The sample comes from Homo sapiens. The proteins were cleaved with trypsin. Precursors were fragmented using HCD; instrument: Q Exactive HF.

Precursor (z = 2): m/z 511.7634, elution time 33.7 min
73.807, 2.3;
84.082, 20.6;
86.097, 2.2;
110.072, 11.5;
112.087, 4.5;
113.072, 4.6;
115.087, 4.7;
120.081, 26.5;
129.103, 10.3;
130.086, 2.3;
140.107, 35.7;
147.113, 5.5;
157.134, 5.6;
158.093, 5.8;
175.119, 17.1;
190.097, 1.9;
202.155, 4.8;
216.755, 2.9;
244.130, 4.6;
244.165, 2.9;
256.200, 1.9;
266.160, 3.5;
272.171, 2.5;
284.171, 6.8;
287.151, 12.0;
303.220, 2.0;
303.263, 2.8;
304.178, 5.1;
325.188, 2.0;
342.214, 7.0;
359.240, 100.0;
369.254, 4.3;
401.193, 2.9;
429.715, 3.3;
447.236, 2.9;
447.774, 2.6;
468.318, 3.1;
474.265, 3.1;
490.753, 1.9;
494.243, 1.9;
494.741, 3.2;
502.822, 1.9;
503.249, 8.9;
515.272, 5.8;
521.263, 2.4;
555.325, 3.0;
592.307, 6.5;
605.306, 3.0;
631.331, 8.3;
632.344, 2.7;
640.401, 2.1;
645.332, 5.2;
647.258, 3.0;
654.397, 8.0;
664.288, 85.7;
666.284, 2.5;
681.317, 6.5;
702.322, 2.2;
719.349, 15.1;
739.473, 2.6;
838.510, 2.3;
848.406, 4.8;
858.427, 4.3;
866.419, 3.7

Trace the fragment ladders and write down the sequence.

The uncharged mass of the precursor at m/z 511.7634 (2+) is 1021.512 Da.

y ions read from the C-terminal end; the starting point is water plus a proton (19.018):
y1 175.119: +156.101 = R
y 359.240: +184.121 = a gap (could be A + L/I, in either order)
y 474.265: +115.025 = D
y 605.306: +131.041 = M
y 719.349: +114.043 = N
Last y ion to MH+: 303.17 = a gap (could be F + R, in either order)

b series, read from the N-terminus, starting from a proton (1.007):
b2 304.178: +303.171 = a gap (could be F + R, in either order)
b 664.288: +360.110 = an unresolved gap
b 848.406: +184.118 = a gap (could be A + L/I, in either order)
Last b ion to whole peptide (MH+, less water): 156.10 = R

Reading, N- to C-terminus: {303.171}NMD{184.118}R (unresolved stretches are given as masses).

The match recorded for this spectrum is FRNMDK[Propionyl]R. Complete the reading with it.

FR accounts for the 303.171 gap (calc. 303.170).
K[Propionyl] accounts for the 184.118 gap (calc. 184.121).
Its calculated mass is 1021.513 Da, and the precursor gives 1021.512.

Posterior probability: 90%
Explained peaks:
  175.119 y1
  359.240 y2
  474.265 y3
  605.306 y4
  719.349 y5
  304.178 b2
  664.288 b5
  848.406 b6
  158.093 y1-NH3
  342.214 y2-NH3
  702.322 y5-NH3
  858.427 y6-NH3
  429.715 y6-NH3²⁺
  287.151 b2-NH3
  401.193 b3-NH3
  647.258 b5-NH3
  503.249 precursor-NH3²⁺
  112.087 immonium R-NH3
  120.081 immonium F